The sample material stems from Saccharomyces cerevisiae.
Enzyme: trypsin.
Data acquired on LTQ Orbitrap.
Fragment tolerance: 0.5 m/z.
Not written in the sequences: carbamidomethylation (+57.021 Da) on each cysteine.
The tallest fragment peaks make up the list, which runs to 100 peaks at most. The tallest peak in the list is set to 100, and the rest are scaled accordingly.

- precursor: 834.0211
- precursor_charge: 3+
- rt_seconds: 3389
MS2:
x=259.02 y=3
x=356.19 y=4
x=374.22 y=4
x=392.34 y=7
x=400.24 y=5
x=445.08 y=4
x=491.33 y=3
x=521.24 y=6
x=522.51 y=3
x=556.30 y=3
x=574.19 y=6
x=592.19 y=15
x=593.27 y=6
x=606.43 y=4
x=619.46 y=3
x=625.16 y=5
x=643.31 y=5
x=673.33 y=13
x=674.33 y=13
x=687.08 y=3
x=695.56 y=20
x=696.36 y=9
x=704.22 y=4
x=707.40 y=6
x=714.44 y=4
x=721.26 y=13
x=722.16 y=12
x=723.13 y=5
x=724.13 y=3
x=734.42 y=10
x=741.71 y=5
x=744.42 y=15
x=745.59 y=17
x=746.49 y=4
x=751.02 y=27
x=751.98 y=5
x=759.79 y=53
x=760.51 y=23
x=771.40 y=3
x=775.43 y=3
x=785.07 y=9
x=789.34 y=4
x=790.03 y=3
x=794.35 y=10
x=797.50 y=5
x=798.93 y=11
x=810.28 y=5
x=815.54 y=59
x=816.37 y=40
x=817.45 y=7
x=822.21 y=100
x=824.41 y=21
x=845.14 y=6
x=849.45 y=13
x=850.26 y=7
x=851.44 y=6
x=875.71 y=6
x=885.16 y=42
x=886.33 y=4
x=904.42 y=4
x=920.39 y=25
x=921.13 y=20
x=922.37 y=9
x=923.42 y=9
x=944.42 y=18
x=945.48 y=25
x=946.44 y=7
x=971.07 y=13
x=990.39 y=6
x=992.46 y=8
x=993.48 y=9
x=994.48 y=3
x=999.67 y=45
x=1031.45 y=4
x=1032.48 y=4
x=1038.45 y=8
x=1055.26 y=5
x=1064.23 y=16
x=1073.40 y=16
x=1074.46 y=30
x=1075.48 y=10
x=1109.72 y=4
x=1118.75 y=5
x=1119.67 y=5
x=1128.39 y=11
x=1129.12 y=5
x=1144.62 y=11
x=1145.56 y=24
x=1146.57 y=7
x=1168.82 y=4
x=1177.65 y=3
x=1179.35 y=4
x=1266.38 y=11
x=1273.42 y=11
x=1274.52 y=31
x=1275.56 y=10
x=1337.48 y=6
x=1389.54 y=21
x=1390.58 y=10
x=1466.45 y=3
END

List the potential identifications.
EDEEGTAATETEKADESTDGGMVK
Conf.: very high

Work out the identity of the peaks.
y5 (491.33) | y6 (606.43) | y7 (707.40) | y8 (794.35) | y10 (1038.45) | y12++ (619.46) | y14++ (734.42) | y15++ (798.93) | y16++ (849.45) | y17++ (885.16) | y18++ (920.39) | y19++ (971.07) | y20++ (999.67) | y21++ (1064.23) | b3 (374.22) | b9 (904.42) | b15++ (789.34) | b3-H2O (356.19) | b6-H2O (643.31) | y22++ or b22++ (1128.39)

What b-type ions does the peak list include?
b3, b9 and b15.

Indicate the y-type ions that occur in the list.
y5, y6, y7, y8, y10, y12, y14, y15, y16, y17, y18, y19, y20 and y21.